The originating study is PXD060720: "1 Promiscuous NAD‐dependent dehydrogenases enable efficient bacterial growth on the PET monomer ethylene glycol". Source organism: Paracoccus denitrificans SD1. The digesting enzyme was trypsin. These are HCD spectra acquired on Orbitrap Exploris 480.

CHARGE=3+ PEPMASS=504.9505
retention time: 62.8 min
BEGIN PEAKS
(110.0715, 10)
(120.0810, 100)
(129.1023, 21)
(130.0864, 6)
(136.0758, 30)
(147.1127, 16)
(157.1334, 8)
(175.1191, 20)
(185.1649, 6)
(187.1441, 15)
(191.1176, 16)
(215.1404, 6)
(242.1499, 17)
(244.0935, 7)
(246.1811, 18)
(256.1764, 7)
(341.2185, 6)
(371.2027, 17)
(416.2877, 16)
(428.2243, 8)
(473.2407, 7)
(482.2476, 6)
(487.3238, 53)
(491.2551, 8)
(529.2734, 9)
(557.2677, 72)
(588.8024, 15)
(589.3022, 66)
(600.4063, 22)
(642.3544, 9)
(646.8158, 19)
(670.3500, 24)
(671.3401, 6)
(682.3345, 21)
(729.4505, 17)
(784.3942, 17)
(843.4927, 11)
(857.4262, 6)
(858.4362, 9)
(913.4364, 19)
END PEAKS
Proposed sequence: RVDGELNEIAGIVK
Conf.: 0.99
Other candidates: nothing close
Mods: none
Molecular formula: C65H113N19O22
Precursor error: -0.7 ppm
Intensity explained: 64%
Source protein: Alanine--tRNA ligase (alaS, A1AZL6)
Protein's organism: Paracoccus denitrificans
Precursor neutral mass: 1511.830 Da
Order not fixed by the main ion series: R1-V2, G11-I12
Peak identities: 147.1127 y1 +K, 246.1811 y2 +V, 416.2877 y4 +GI, 487.3238 y5 +A, 600.4063 y6 +I, 729.4505 y7 +E, 843.4927 y8 +N, 256.1764 b2 +RV, 371.2027 b3 +D, 428.2243 b4 +G, 557.2677 b5 +E, 670.3500 b6 +L, 784.3942 b7 +N, 913.4364 b8 +E, 129.1023 y1-H2O, 130.0864 y1-NH3, 120.0810 b2-NH3²⁺, 529.2734 a5, 642.3544 a6, 242.1499 internal-IAG, 244.0935 internal-NE, 341.2185 internal-AGIV